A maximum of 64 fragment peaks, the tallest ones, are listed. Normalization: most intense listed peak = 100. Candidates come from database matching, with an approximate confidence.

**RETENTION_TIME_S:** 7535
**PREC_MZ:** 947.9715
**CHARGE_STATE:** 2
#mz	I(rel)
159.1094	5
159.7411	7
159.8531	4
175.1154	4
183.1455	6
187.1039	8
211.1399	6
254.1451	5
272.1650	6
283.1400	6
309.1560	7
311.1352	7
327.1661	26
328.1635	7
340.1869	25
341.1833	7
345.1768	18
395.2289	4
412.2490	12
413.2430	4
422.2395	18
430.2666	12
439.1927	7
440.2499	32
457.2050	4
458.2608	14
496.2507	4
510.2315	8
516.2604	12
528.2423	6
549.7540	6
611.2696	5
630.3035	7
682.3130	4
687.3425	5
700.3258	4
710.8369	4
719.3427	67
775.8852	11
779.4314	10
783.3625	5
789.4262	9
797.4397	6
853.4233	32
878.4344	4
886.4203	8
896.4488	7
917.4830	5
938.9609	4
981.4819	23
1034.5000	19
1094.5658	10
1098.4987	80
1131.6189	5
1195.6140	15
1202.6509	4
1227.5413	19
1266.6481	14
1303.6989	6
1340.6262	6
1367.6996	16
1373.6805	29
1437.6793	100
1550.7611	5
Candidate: EAGAQATATIQPM(ox)LSYAR (prob. 0.90)
Chemical formula: C80H131N23O28S | Precursor error: +1.6 ppm | Intensity explained: 28% | Residues the ladder does not order: E1-Q5, P12-L14, S15-R18
Peak assignments:
496.2507 y_4
853.4233 y_7
981.4819 y_8
1094.5658 y_9
1195.6140 y_10
1266.6481 y_11
1367.6996 y_12
457.2050 b_5
528.2423 b_6
700.3258 b_8
789.4262 y_7-CH4SO
917.4830 y_8-CH4SO
1131.6189 y_10-CH4SO
1202.6509 y_11-CH4SO
1303.6989 y_12-CH4SO
311.1352 b_4-H2O
439.1927 b_5-H2O
510.2315 b_6-H2O
682.3130 b_8-H2O
783.3625 b_9-H2O
896.4488 b_10-H2O
938.9609 p-H2O++
328.1635 int AGAQ
440.2499 int TIQP
Probably mixed in: SVGTLPLEPDQQNPM(ox)PR (2+, m/z 947.97): b_4 345.1768, b_5 458.2608, y_4 516.2604, y_5 630.3035, b_8 797.4397, y_7 886.4203, y_9 1098.4987, y_10 1227.5413, y_11 1340.6262, y_12 1437.6793, y_13 1550.7611

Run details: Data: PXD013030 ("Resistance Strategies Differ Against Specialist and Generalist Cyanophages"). Sample details: organism: Synechococcus; treatment: cyanophage infection. Digested with trypsin. Instrument used: Q Exactive. Fragmentation used: HCD.